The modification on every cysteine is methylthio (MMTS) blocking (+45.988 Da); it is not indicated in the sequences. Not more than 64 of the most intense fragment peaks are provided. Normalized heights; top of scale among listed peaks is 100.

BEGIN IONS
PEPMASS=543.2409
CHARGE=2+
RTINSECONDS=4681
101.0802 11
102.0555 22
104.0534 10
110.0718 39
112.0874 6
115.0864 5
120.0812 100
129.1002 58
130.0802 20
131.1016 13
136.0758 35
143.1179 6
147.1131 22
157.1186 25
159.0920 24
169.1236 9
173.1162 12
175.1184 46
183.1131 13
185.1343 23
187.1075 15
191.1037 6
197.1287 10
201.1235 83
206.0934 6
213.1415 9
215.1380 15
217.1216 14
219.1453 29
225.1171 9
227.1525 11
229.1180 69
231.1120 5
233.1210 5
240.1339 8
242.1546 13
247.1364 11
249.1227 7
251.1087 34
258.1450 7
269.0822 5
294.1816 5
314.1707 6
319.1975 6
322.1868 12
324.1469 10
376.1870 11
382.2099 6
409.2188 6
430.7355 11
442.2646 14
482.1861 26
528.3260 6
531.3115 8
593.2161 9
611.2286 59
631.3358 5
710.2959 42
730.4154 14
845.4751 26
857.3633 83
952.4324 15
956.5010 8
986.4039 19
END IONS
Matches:
#1 VEFVECSAR (confidence 99%)
Mass error: -0.8 ppm; Intensity explained: 45%; Backbone bonds with an ion: 6 of 8; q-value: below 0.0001; Precursor neutral mass: 1084.467 Da
What each peak is: 102.0555 immonium E; 112.0874 immonium R-NH3; 120.0812 immonium F; 175.1184 y1; 201.1235 a2; 229.1180 b2; 376.1870 b3; 482.1861 y4; 593.2161 y5-H2O; 611.2286 y5; 710.2959 y6; 857.3633 y7; 986.4039 y8

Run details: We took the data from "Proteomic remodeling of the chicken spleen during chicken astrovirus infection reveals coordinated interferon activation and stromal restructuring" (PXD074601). Material from Gallus gallus was analysed. Protease: trypsin. The instrument was Q Exactive.